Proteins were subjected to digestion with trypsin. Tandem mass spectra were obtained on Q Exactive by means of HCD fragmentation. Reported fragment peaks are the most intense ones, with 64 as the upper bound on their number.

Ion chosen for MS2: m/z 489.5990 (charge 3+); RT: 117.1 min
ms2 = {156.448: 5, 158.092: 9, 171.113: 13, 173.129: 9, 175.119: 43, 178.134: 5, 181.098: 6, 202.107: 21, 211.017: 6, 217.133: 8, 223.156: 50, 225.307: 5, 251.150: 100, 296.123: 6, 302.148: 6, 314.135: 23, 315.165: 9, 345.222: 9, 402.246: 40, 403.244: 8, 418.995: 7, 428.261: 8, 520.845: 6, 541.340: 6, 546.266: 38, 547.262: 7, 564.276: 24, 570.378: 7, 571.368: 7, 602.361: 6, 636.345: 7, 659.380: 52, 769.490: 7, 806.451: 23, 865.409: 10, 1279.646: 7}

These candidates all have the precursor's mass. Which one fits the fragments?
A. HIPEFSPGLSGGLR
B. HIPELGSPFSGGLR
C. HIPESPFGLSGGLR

C, that is, HIPESPFGLSGGLR.

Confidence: 99%
Marked peaks:
y1-NH3: 158.092
int(GL): 171.113
y1: 175.119
a2: 223.156
b2: 251.150
int(PES-H2O): 296.123
int(PFG): 302.148
int(PES): 314.135
int(GLSG): 315.165
y3: 345.222
y4: 402.246
b5-H2O: 546.266
b5: 564.276
y6: 602.361
y7: 659.380
y8: 806.451
b8: 865.409